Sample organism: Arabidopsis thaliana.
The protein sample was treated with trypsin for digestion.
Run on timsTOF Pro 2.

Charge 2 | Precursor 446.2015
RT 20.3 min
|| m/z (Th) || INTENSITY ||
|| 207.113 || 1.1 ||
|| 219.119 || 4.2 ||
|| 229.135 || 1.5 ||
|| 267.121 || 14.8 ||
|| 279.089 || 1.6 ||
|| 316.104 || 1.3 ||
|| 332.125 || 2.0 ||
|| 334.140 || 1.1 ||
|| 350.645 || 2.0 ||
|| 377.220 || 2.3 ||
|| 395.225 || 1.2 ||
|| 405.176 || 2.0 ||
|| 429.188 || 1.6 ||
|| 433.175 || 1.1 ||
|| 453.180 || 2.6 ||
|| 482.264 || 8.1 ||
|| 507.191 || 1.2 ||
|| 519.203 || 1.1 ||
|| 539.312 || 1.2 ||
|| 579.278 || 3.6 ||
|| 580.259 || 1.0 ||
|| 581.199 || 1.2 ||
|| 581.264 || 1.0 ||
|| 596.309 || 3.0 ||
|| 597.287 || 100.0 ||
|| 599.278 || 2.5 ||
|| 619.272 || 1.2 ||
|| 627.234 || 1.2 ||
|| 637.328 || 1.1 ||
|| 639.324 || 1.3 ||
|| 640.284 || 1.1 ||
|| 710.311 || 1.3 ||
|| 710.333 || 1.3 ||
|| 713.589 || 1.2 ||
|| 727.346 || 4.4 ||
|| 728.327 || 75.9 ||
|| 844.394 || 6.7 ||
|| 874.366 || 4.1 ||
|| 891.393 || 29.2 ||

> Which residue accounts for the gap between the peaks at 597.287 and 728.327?
A difference of 131.040 is observed; it matches methionine (M), residue mass 131.040.

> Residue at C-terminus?
Lysine, symbol K.

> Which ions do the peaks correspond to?
y3	395.23
y4	482.26
y5	597.29
y6	728.33
y3-H2O	377.22
y5-H2O	579.28
y5-NH3	580.26
y6-H2O	710.31
a2	267.12
parent	891.39

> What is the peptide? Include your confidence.
YMN[+0.9840]SFTK (confidence 99%)

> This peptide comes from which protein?
Proliferating cellular nuclear antigen 1 (PCNA, Q9M7Q7), residues 211 to 217 (other genes whose proteins hold it: 1).

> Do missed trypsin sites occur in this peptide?
No, none.

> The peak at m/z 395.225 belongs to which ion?
Ion: y3. m/z: 395.225. Corresponds to the last 3 residues (FTK), charge 1+.